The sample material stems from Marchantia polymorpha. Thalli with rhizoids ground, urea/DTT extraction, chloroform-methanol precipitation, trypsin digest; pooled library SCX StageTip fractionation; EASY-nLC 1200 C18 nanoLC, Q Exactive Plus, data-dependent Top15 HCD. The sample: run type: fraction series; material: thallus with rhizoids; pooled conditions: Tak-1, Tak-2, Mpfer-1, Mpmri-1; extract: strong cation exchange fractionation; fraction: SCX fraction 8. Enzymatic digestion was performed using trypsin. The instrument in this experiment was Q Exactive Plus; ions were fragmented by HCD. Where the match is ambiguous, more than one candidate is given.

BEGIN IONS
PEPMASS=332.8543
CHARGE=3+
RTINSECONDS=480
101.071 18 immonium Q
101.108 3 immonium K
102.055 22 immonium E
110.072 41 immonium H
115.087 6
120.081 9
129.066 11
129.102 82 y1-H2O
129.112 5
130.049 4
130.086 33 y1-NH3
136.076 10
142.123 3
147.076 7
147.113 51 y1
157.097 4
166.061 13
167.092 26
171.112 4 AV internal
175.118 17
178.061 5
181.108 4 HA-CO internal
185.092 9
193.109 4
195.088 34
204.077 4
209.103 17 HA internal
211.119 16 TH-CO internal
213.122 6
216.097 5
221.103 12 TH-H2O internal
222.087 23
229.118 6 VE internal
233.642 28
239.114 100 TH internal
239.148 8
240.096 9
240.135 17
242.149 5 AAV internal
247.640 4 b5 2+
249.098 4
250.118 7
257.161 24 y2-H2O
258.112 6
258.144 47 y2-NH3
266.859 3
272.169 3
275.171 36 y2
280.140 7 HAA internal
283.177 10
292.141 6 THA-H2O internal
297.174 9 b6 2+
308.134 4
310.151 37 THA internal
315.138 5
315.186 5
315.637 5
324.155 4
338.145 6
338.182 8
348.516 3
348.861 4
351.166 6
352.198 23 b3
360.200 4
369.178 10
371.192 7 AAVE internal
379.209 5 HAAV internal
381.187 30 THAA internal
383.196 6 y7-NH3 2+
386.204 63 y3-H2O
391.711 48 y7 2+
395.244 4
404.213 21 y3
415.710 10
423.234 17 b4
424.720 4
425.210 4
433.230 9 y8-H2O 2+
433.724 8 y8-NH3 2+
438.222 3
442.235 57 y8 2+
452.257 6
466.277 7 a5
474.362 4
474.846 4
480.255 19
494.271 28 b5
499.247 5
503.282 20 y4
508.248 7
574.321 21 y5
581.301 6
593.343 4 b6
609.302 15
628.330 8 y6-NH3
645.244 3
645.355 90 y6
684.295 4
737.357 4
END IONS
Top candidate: LTHAAVEQK, probability 0.99
Modifications: none
Backbone bonds with an ion: 8 of 8
Protein: UspA domain-containing protein (AXG93_3817s1360, A0A176W1T9)